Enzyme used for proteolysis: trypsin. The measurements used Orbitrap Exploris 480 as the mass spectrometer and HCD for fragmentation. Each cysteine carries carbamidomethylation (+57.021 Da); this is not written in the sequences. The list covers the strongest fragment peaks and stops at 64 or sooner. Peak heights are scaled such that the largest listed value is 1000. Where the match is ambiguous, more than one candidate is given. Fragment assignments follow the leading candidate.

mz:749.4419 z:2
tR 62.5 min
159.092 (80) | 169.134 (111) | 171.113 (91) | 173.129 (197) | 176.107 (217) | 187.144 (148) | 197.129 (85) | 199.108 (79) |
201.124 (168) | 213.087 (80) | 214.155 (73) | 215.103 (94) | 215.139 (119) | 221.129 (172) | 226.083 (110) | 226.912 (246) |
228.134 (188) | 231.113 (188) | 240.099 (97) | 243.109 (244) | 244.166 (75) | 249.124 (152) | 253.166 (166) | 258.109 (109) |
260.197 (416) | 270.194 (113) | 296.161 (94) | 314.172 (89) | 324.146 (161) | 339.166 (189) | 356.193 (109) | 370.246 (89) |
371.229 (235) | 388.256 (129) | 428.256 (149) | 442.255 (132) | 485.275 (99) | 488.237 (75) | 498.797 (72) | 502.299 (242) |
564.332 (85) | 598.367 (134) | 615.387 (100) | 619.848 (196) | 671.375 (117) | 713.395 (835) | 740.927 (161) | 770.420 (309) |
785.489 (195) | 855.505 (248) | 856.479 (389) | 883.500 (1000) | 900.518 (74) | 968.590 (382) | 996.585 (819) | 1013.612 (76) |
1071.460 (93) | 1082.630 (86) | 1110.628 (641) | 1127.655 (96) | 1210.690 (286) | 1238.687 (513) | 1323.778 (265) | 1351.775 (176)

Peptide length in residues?
13 residues long.

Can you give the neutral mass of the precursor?
It comes to 1496.869 Da, via (m/z − 1.00728) × 2.

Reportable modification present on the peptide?
Negative.

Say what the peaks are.
y2 at 260.197, y3 at 388.256, y4 at 502.299, y5 at 615.387, y7 at 785.489, y8 at 900.518, b2 at 270.194, b5 at 598.367, b6 at 713.395, b7 at 770.420, b8 at 883.500, b8²⁺ at 442.255, b9 at 996.585, b9²⁺ at 498.797, b10 at 1110.628, b11 at 1238.687, b11²⁺ at 619.848, b12 at 1351.775, y3-H2O at 370.246, y3-NH3 at 371.229, y10-H2O at 1082.630, y11-H2O at 1210.690, b2-NH3 at 253.166, a8 at 855.505, a9 at 968.590, a12 at 1323.778, precursor-NH3²⁺ at 740.927, int GL at 171.113, int SL-CO at 173.129, int SL at 201.124, int LN at 228.134, int NQ at 243.109, int LNQ at 356.193

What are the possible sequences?
1. LRQSLDGLLNQLK - 0.99

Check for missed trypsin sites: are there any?
Number missed: 1, directly after R2.